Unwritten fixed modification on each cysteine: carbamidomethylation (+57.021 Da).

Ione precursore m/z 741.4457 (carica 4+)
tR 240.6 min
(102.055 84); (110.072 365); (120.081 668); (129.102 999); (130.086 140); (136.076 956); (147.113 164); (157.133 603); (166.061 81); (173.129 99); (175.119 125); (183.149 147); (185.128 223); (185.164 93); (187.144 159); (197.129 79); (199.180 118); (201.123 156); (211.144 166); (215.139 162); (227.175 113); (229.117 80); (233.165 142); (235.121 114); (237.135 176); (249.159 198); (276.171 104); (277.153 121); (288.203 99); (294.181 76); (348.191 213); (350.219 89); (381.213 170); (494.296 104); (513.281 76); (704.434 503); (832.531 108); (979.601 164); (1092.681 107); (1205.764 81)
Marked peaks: y1 at 147.113; y2 at 294.181; y3 at 381.213; y4 at 494.296; y6 at 704.434; y7 at 832.531; y8 at 979.601; y9 at 1092.681; y10 at 1205.764; b2 at 185.128; b3 at 348.191; y1-H2O at 129.102; y1-NH3 at 130.086; y2-H2O at 276.171; y2-NH3 at 277.153; a2 at 157.133; internal-IS-CO at 173.129; internal-PL-CO at 183.149; internal-TL-CO at 187.144; internal-TL-H2O at 197.129; internal-LL-CO at 199.180; internal-IS at 201.123; internal-PL at 211.144; internal-TL at 215.139; internal-LL at 227.175; internal-HP at 235.121; internal-VH at 237.135; internal-IVH at 350.219; internal-YIVH at 513.281; imm H at 110.072; imm F at 120.081; imm Y at 136.076
Potential peptides: {"ALYIVHPTM(ox)FIKTLLILFKPLISFK": "90%"}
Formula: C148H236N30O31S; Calculated monoisotopic mass: 2961.7534 Da; Precursor error: +0.1 ppm; Share of listed intensity explained: 89%; Protein's organism: Homo sapiens; Stretches of unproven order: A1-L2, I4-L15, P20-L21

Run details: The sample is from Homo sapiens. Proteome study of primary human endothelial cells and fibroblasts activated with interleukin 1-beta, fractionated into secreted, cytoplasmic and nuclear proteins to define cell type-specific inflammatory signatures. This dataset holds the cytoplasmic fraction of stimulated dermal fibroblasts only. Experimental condition: material: primary fibroblasts; treatment: interleukin 1-beta; extract: cytoplasmic fraction; method: Q Exactive, data-dependent, label-free. The protein sample was treated with trypsin for digestion. The experiment used HCD for fragmentation.